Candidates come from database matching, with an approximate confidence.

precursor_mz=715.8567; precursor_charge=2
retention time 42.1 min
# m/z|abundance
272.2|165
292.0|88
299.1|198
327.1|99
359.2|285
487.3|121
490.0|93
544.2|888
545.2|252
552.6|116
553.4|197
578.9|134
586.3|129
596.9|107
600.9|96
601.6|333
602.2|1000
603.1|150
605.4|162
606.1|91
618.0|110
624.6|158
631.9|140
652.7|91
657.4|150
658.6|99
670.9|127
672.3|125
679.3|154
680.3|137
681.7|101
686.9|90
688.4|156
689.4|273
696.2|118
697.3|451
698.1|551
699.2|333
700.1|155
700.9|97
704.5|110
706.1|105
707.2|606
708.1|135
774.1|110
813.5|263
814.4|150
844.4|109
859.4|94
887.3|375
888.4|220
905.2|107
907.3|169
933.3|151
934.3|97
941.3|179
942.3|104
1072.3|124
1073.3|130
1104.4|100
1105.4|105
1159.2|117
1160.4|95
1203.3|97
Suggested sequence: YYYQVGIGQSPR (prob. 0.99)
PTMs: none | Chemical formula: C66H95N17O19 | Calculated monoisotopic mass: 1429.6990 Da | Explained intensity: 40% | Backbone bonds with an ion: 8 of 11 | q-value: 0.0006 | Residues the ladder does not order: V5-G6, P11-R12
Fragment assignments:
544.2  y5+
707.2  prec-H2O++
697.3  y7-NH3+
887.3  b7+
359.2  y3+
689.4  a5+
813.5  y8+
545.2  y5+ iso1
888.4  b7+ iso1
299.1  a2+
941.3  y9+
272.2  y2+
814.4  y8+ iso1
657.4  y6+
487.3  y4+
942.3  y9+ iso1
1104.4  y10+
327.1  b2+

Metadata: Protein cleavage by trypsin. Note that fragmentation was by CID. Fragment tolerance: 0.5 m/z.